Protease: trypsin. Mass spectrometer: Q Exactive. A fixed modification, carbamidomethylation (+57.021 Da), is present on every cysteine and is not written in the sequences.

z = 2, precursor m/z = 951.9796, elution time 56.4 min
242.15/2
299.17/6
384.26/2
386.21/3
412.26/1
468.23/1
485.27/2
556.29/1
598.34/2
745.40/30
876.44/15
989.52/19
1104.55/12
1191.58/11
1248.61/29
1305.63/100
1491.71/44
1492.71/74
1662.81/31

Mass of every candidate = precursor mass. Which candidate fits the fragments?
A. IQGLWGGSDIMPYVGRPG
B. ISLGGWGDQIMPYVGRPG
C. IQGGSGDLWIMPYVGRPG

The answer is A.

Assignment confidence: near certain, 99%
Assigned peaks:
386.21,y4
745.40,y7
876.44,y8
989.52,y9
1104.55,y10
1191.58,y11
1248.61,y12
1305.63,y13
1491.71,y14
242.15,b2
299.17,b3
412.26,b4
598.34,b5
384.26,a4
1492.71,y14 isotope